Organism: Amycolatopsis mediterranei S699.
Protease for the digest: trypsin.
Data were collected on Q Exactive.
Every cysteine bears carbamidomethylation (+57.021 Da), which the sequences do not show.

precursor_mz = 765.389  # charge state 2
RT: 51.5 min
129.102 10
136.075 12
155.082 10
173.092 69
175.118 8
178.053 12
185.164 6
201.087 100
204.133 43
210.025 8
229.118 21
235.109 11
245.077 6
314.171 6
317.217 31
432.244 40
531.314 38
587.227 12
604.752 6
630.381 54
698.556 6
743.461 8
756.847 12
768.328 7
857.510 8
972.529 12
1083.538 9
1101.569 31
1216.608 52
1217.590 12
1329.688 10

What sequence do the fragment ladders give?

A precursor at m/z 765.389 with charge 2+ means a neutral mass of 1528.763 Da.

Take water plus a proton (19.018) as the start and read the y series from the C-terminus:
y2 204.133: +185.115 = possibly G + K (order not shown)
y3 317.217: +113.084 = L/I
y4 432.244: +115.027 = D
y5 531.314: +99.070 = V
y6 630.381: +99.067 = V
y7 743.461: +113.080 = L/I
y8 857.510: +114.049 = N
y9 972.529: +115.019 = D
y10 1101.569: +129.040 = E
y11 1216.608: +115.039 = D
y12 1329.688: +113.080 = L/I
Interval from the last y ion to the full peptide (MH+): 200.08 = possibly A + E (order not shown)

We read the b series from the N-terminus, starting from a proton (1.007):
b2 201.087: +200.080 = possibly A + E (order not shown)
b3 314.171: +113.084 = L/I

Result: {200.080}LDEDNLVVDL{185.115}, incomplete where a mass is shown. L stands for leucine or isoleucine, which have the same mass.

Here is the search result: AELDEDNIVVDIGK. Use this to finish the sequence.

200.080: AE, 200.080 by calculation
185.115: GK, 185.116 by calculation
The peptide's calculated mass is 1528.762 Da.

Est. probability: 0.99
Fragment assignments: y_2 204.133, y_3 317.217, y_4 432.244, y_5 531.314, y_6 630.381, y_7 743.461, y_8 857.510, y_9 972.529, y_10 1101.569, y_11 1216.608, y_12 1329.688, b_2 201.087, b_3 314.171, y_1-18 129.102, a_2 173.092, internal-LD 229.118, internal-DE 245.077